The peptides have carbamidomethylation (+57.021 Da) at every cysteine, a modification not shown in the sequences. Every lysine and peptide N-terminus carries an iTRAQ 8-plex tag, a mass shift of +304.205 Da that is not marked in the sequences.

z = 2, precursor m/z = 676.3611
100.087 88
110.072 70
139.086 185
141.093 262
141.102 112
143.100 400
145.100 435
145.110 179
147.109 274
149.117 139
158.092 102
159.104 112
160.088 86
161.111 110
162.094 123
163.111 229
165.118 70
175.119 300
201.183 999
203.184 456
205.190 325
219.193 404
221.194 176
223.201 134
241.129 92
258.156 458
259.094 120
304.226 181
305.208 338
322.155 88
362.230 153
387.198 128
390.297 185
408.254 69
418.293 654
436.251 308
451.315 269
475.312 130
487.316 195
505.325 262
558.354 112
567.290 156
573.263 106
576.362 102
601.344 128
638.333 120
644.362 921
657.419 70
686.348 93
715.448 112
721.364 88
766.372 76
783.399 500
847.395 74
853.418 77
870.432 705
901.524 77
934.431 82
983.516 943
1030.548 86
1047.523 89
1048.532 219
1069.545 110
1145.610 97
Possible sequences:
  LSPLGEEM(ox)R [90%]
Theoretical neutral mass: 1350.7120 Da | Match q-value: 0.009 | Protein match: Apolipoprotein A-I (APOA1, P02647) | Residues: 165-173 | Precursor neutral mass: 1350.708 Da | Residues the ladder does not order: P3-E6
Matched peaks: y1 +R 175.119, y2 +M(ox) 322.155, y7 847.395, y8 +S 934.431, b1 +L 418.293, b2 +S 505.325, b6 901.524, y1-NH3 158.092, y2-CH4SO 258.156, y3-CH4SO 387.198, y5-CH4SO 573.263, y6-CH4SO 686.348, y7-CH4SO 783.399, y8-CH4SO 870.432, b2-H2O 487.316, a1 390.297, p-CH4SO++ 644.362

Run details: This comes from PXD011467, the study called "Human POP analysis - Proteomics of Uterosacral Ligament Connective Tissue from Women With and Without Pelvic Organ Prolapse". The analysed material came from Homo sapiens. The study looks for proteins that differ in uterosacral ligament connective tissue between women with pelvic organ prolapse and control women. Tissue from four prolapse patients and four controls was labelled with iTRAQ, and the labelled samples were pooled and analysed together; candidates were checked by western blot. Digestion: trypsin. Instrument | Q Exactive.